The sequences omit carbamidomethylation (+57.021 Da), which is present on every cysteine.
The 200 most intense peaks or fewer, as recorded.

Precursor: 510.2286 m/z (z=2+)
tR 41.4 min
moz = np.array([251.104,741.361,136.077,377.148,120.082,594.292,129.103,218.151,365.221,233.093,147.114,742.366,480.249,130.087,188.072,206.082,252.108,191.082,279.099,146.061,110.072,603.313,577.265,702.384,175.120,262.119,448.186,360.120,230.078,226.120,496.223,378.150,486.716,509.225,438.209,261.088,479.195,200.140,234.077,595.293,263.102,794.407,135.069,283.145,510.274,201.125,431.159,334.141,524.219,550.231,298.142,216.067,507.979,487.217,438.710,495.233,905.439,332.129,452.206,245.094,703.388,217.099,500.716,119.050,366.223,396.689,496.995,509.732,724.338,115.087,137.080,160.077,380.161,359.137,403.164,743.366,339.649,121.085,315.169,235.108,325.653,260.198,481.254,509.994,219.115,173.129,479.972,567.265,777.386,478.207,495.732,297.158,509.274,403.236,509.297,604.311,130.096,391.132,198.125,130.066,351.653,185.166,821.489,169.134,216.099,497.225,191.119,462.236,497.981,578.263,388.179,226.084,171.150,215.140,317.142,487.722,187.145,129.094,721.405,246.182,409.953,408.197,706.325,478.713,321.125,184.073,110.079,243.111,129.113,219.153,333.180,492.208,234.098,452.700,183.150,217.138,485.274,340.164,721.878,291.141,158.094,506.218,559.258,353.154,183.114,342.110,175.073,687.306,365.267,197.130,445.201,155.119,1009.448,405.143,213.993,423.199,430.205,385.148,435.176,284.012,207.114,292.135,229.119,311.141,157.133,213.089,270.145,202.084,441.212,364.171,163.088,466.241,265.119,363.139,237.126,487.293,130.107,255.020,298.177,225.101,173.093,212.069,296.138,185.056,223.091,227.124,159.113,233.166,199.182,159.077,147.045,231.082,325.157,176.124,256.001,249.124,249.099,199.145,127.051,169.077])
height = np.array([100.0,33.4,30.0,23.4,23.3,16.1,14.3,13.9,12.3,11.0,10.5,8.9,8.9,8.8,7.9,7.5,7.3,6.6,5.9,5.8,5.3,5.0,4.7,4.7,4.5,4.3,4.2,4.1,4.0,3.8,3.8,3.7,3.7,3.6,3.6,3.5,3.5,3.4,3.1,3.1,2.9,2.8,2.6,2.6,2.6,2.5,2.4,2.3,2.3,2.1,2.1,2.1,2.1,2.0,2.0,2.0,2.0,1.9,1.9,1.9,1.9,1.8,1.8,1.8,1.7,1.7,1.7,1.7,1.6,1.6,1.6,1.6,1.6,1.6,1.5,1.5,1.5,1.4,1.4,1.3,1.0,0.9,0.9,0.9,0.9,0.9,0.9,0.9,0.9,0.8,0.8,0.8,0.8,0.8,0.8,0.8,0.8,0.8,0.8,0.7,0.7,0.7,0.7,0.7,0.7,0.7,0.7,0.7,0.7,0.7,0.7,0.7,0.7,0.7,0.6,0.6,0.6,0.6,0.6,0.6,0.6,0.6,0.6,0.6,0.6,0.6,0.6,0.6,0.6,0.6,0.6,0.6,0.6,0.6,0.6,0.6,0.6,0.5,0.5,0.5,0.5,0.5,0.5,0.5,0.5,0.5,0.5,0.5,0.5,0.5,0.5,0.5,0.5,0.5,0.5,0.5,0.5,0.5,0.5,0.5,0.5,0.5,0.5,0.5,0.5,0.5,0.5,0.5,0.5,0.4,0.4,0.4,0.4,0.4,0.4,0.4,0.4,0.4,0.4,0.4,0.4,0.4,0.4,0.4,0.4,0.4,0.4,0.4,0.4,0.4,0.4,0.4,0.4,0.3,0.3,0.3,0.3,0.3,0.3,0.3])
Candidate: DYFNDFAK
Estimated probability: 99%
PTMs: none | Elemental formula: C48H62N10O15 | Error: +3.0 ppm | Backbone bonds with an ion: 6 of 7 | Protein match: Exocyst complex component 3 (EXOC3, O60645) | Residues: 578-585 | Neutral mass: 1018.443 Da | Order not fixed by the main ion series: D1-Y2
Assigned peaks:
147.114 → y(1)
218.151 → y(2)
365.221 → y(3)
480.249 → y(4)
594.292 → y(5)
741.361 → y(6)
279.099 → b(2)
129.103 → y(1)-18
130.087 → y(1)-17
200.140 → y(2)-18
201.125 → y(2)-17
462.236 → y(4)-18
577.265 → y(5)-17
724.338 → y(6)-17
261.088 → b(2)-18
251.104 → a(2)
191.119 → int. FA-28
202.084 → int. ND-28
219.115 → int. FA
230.078 → int. ND
235.108 → int. DF-28
262.119 → int. FN
263.102 → int. DF
283.145 → int. YF-28
311.141 → int. YF
334.141 → int. DFA
377.148 → int. FND
448.186 → int. NDFA
524.219 → int. FNDF
120.082 → immonium F
136.077 → immonium Y
121.085 → immonium F M+1
137.080 → immonium Y M+1
219.153 → y(2) M+1
231.082 → int. ND M+1
252.108 → a(2) M+1
366.223 → y(3) M+1
378.150 → int. FND M+1
481.254 → y(4) M+1
578.263 → y(5)-17 M+1
595.293 → y(5) M+1
742.366 → y(6) M+1
743.366 → y(6) M+2

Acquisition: Biological source: Homo sapiens. The spectra were recorded with HCD fragmentation.